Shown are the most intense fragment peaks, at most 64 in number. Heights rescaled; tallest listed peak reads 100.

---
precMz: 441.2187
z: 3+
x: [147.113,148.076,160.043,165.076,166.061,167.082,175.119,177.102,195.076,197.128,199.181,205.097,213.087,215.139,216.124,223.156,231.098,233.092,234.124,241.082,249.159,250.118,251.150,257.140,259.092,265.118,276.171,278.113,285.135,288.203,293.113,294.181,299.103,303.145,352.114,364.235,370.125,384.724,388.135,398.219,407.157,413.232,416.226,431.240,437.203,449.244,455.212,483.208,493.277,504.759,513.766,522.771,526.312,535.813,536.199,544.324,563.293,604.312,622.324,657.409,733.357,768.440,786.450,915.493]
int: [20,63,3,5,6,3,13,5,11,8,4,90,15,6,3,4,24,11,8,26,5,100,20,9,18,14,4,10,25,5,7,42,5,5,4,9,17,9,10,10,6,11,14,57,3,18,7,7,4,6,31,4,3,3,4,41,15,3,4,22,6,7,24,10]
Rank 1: [+57.0215]-GYEEEIIHFK - medium
Neutral mass: 1320.634 Da
Fragment matches: [(147.11, "y1"), (216.12, "y3++"), (223.16, "int. IH-CO"), (231.10, "int. EE-CO"), (241.08, "int. EE-H2O"), (250.12, "a2"), (251.15, "int. IH"), (257.14, "int. HF-CO"), (259.09, "int. EE"), (265.12, "int. YE-CO"), (276.17, "y2-H2O"), (278.11, "b2"), (285.14, "int. HF"), (293.11, "int. YE"), (294.18, "y2"), (364.24, "int. IIH"), (370.13, "int. EEE-H2O"), (384.72, "y6-H2O++"), (388.14, "int. EEE"), (398.22, "int. IHF"), (407.16, "b3"), (413.23, "y3-H2O"), (431.24, "y3"), (449.24, "y7-H2O++"), (493.28, "int. EIIH"), (513.77, "y8-H2O++"), (522.77, "y8++"), (526.31, "y4-H2O"), (536.20, "b4"), (544.32, "y4"), (657.41, "y5"), (768.44, "y6-H2O"), (786.45, "y6"), (915.49, "y7")]

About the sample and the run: The sample is from Homo sapiens. Experimental condition: material: purified recombinant MRN complex with ATM and DNA; strain: Expi293F (expression host); treatment: BS3 crosslinking with 80 bp dsDNA, ATP and ATM; extract: in-gel trypsin digest. The proteins underwent trypsin digestion. Measurements were performed with Orbitrap Exploris 480 as the instrument. The software merged each recognised isotope cluster into one peak at charge 1.